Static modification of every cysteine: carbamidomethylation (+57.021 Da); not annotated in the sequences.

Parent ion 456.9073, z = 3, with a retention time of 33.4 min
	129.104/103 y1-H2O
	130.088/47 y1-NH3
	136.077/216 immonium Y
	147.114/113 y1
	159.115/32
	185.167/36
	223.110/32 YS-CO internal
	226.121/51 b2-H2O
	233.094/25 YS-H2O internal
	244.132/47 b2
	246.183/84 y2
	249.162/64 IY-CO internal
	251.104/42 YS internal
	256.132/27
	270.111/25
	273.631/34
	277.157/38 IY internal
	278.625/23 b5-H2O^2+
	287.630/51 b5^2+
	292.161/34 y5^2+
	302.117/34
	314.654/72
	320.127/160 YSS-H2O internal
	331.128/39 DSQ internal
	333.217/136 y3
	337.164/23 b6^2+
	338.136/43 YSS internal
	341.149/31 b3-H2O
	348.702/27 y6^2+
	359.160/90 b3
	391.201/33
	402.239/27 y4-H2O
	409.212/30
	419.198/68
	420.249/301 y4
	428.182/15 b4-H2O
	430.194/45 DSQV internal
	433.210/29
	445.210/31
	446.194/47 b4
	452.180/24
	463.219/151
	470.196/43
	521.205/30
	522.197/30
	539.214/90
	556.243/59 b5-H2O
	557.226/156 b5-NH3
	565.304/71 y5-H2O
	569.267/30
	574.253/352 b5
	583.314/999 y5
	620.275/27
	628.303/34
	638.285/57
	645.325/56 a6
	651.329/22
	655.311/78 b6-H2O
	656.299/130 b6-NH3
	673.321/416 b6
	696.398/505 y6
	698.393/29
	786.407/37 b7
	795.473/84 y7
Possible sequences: {"N[Deamidated]KDSQVIYSSVK": 0.99}
Modified residues: deamidation on N1
Chemical formula: C59H97N15O22
Theoretical neutral mass: 1367.6933 Da
Error: +5.0 ppm
Bond coverage: 10 of 11
Source protein: Fc receptor-like protein 2 (FCRL2, Q96LA5)
Residues the ladder does not order: N1-K2

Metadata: Source organism: Homo sapiens. Fragmentation used: HCD.